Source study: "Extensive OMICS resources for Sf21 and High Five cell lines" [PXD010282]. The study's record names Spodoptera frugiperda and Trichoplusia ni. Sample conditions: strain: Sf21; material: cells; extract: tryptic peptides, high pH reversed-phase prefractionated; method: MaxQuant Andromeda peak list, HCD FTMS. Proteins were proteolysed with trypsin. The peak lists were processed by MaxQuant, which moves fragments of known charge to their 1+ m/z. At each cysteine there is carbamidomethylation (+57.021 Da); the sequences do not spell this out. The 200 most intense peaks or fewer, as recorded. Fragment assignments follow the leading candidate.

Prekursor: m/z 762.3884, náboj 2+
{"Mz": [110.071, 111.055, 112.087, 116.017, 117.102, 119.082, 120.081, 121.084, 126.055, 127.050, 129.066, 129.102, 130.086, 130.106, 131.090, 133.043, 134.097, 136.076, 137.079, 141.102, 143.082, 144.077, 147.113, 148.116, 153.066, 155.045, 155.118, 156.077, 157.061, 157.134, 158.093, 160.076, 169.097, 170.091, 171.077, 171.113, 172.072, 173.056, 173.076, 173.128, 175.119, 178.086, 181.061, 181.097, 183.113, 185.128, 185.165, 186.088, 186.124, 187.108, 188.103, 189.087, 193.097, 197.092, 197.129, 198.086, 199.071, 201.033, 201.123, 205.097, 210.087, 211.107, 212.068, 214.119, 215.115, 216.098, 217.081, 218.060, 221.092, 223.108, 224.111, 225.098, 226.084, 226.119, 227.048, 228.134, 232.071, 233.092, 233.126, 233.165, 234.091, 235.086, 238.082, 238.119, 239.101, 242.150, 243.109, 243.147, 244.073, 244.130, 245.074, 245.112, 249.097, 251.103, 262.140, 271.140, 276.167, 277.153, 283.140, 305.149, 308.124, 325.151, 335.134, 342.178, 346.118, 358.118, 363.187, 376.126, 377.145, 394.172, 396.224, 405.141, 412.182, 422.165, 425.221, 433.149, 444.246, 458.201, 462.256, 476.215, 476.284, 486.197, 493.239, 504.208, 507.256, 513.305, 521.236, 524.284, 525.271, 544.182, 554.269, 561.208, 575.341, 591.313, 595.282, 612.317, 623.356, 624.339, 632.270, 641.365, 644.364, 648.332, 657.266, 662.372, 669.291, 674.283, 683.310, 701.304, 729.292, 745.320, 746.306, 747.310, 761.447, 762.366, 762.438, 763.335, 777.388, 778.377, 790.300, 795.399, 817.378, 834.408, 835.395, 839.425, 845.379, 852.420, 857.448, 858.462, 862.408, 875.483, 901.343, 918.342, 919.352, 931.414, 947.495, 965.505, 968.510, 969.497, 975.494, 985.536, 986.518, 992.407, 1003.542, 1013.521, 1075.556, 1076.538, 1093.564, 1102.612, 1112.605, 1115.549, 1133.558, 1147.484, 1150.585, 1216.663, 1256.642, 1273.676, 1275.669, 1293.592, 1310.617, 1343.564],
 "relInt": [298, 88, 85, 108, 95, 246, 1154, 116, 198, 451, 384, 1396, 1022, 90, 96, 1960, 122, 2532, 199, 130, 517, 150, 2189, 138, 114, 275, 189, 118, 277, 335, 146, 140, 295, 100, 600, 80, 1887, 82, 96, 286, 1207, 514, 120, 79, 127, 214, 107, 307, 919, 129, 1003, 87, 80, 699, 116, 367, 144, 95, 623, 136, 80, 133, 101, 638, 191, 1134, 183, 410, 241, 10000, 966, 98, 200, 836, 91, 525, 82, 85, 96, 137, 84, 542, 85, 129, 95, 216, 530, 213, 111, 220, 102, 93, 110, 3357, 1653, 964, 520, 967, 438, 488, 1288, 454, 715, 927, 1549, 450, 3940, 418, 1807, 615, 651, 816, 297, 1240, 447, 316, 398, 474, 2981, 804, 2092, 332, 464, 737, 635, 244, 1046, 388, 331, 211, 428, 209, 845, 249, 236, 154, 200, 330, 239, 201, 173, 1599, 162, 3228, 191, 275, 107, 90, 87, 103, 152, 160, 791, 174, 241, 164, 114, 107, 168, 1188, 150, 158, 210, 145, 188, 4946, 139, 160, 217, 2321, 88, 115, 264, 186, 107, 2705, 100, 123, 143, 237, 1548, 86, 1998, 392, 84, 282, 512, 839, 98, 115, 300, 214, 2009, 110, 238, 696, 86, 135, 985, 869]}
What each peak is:
147.113,y(1) +K
262.140,y(2) +D
363.187,y(3) +T
462.256,y(4) +V
575.341,y(5) +I
662.372,y(6) +S
875.483,y(8) +NV
1003.542,y(9) +Q
1102.612,y(10) +V
1216.663,y(11) +N
1273.676,y(12) +G
251.103,b(2) +SY
308.124,b(3) +G
422.165,b(4) +N
521.236,b(5) +V
862.408,b(8) +QNV
129.102,y(1)-18
130.086,y(1)-17
244.130,y(2)-18
245.112,y(2)-17
444.246,y(4)-18
644.364,y(6)-18
858.462,y(8)-17
985.536,y(9)-18
986.518,y(9)-17
1256.642,y(12)-17
233.092,b(2)-18
405.141,b(4)-17
504.208,b(5)-17
632.270,b(6)-17
745.320,b(7)-18
746.306,b(7)-17
845.379,b(8)-17
223.108,a(2)
394.172,a(4)
493.239,a(5)
834.408,a(8)
144.077,internal GN-28
169.097,internal VS-18
172.072,internal GN
173.128,internal SI-28
183.113,internal SI-18
186.124,internal NV-28
187.108,internal VS
189.087,internal TD-28
193.097,internal YG-28
199.071,internal TD-18
201.123,internal SI
214.119,internal NV
215.115,internal QN-28
217.081,internal TD
221.092,internal YG
228.134,internal VQ
243.109,internal QN
271.140,internal GNV
335.134,internal YGN
342.178,internal NVQ
136.076,Imm-Y
130.106,y(1)-18 M+1
131.090,y(1)-17 M+1
137.079,Imm-Y M+1
148.116,y(1) M+1
173.076,internal GN M+1
224.111,a(2) M+1
Putative IDs:
1) SYGNVQNVSIVTDK	very strong, 99%
PTMs: none; Formula: C65H106N18O24; Bond coverage: 11 of 13; Neutral mass: 1522.762 Da